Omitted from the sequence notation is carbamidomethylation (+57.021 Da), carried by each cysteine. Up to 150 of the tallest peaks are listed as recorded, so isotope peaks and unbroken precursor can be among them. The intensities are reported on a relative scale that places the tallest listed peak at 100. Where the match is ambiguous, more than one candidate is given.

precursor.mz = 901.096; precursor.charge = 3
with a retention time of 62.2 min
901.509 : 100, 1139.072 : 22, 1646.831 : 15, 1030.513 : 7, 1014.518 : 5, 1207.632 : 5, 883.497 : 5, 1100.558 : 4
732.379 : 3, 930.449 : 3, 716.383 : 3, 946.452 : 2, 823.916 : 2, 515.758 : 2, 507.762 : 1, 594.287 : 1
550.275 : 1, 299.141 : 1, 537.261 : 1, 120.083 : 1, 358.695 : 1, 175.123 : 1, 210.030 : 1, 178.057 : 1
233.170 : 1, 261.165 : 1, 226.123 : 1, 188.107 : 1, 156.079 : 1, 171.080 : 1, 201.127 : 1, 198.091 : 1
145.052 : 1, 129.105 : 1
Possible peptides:
- AKSHGSQCGFCTPGIVMSMYTLLR (prob. 0.60)
Assigned peaks: imm(F) 120.083, y1 175.123, y8++ 507.762, b6-H2O 550.275, y13-H2O++ 732.379, y7 883.497, y8 1014.518

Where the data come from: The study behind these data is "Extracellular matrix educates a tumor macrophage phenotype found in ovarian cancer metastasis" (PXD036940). The sample analysed here came from Homo sapiens. Decellularized tissue sections; ECM enriched, solubilized in 8 M urea, reduced, alkylated, Lys-C and trypsin digested; label-free nanoUPLC-MS/MS (Orbitrap), Mascot search. Proteolytic enzyme: trypsin. Acquired on Q Exactive.